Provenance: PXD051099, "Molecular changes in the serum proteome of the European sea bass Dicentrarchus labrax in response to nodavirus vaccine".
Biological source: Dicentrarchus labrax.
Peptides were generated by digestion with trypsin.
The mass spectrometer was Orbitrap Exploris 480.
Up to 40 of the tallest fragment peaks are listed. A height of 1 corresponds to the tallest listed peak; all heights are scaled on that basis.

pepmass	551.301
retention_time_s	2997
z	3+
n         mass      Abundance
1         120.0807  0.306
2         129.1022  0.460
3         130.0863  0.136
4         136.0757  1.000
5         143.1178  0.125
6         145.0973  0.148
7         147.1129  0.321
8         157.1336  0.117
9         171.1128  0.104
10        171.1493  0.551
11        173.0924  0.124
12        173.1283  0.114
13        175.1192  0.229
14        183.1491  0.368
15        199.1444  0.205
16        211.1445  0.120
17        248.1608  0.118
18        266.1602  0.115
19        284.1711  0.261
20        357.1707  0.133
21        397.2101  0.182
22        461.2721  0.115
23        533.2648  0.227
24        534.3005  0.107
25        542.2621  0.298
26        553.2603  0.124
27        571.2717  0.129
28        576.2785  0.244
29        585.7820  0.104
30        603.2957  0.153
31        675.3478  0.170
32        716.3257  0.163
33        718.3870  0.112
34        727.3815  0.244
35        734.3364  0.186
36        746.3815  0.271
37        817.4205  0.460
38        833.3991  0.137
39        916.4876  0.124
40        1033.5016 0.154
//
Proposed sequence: VVLGLHSLTEPEETK (firm)
Formula: C73H122N18O25 | Calculated monoisotopic mass: 1650.8829 Da | Intensity explained: 31% | Backbone bonds with an ion: 7 of 14 | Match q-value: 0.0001 | Measured neutral mass: 1650.881 Da
Ion assignments: 171.1493 a2; 129.1022 y1-H2O; 147.1129 y1; 727.3815 y13^2+; 199.1444 b2; 1033.5016 y9; 603.2957 y5; 833.3991 y7; 130.0863 y1-NH3; 248.1608 y2; 718.3870 y13-H2O^2+; 585.7820 y10^2+